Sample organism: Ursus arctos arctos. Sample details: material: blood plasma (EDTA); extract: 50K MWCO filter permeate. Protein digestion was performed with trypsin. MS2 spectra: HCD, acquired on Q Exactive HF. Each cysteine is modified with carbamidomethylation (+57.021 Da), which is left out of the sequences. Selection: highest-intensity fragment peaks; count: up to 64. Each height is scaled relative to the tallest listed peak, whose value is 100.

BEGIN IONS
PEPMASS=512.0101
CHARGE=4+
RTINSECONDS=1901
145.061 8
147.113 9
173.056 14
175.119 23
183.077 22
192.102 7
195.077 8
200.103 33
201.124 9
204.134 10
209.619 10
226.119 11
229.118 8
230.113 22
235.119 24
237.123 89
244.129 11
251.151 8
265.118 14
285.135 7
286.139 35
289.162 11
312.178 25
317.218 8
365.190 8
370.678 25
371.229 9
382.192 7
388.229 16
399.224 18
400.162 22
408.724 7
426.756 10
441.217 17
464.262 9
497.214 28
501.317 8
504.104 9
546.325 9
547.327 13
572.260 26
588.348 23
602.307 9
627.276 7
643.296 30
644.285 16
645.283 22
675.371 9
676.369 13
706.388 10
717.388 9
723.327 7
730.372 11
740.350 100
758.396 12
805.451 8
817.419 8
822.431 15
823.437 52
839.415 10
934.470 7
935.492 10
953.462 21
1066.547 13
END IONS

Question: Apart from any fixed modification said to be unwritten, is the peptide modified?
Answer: No.

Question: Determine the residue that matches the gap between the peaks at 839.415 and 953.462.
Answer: That is a gap of 114.047, so it matches asparagine (N) (residue mass 114.043).

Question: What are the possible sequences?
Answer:
1) DGVTQELVHLNVPAMEHR 0.99

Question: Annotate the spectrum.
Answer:
mz,ion
145.061,a(2)
173.056,b(2)
175.119,y(1)
244.129,a(3)
312.178,y(2)
365.190,internal HLN
370.678,y(6)++
441.217,y(3)
464.262,internal VHLN
572.260,y(4)
602.307,y(10)++
643.296,y(5)
723.327,y(6)-NH3
740.350,y(6)
839.415,y(7)
953.462,y(8)
1066.547,y(9)

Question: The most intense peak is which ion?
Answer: The signal at m/z 740.350 corresponds to y(6), namely the last 6 residues (PAMEHR), charge 1+.

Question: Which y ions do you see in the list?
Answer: y1, y2, y3, y4, y5, y6, y7, y8, y9 and y10.

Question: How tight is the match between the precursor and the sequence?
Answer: The m/z should be 512.0113 in theory, so the error is -2.3 ppm.